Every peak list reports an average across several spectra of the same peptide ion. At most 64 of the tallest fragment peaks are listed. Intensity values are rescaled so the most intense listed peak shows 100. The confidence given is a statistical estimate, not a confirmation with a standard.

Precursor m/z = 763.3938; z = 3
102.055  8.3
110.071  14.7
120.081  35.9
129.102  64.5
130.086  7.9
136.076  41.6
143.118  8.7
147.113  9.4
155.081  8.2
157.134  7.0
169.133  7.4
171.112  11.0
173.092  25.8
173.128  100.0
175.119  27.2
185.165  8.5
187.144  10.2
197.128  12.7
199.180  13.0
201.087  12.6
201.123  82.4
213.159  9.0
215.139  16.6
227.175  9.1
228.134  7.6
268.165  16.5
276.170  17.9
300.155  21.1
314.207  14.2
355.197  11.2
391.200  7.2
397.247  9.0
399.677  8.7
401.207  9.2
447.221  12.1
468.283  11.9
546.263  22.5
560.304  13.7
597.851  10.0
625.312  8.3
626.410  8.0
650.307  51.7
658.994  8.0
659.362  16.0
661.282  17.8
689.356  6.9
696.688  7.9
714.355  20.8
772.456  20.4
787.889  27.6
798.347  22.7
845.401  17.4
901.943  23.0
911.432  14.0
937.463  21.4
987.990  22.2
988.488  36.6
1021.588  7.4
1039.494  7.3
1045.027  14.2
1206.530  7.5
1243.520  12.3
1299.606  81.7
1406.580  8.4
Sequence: SLLTALDFKPYQLHDQNER
Match confidence: 99%
Chemical formula: C102H158N28O32
Calculated monoisotopic mass: 2287.1597 Da
From protein: Glucose-1-phosphatase (agp, P19926)
Protein positions: 317-335
Stretches of unproven order: S1-L2, P10-Y11, H14-D15, Q16-E18
Interpreted peaks: 102.055 -> imm E | 110.071 -> imm H | 120.081 -> imm F | 136.076 -> imm Y | 155.081 -> TA-H2O internal | 173.092 -> TA internal | 173.128 -> a2 | 175.119 -> y1 | 187.144 -> LT-CO internal | 197.128 -> LT-H2O internal | 199.180 -> LL-CO internal | 201.123 -> b2 | 215.139 -> LT internal | 227.175 -> LL internal | 276.170 -> FK internal | 300.155 -> ALD internal | 314.207 -> b3 | 391.200 -> DFK internal | 397.247 -> b4-H2O | 399.677 -> y6++ | 401.207 -> TALD internal | 447.221 -> ALDF internal | 468.283 -> b5-H2O | 546.263 -> y4 | 650.307 -> y10++ | 658.994 -> y16+++ | 696.688 -> y17+++ | 714.355 -> y11++ | 787.889 -> y12++ | 798.347 -> y6 | 845.401 -> y13++ | 901.943 -> y14++ | 911.432 -> y7 | 937.463 -> y15++ | 987.990 -> y16++ | 988.488 -> y16++ M+1 | 1039.494 -> y8 | 1299.606 -> y10

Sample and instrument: Organism(s): Escherichia coli. Precursors were fragmented using HCD.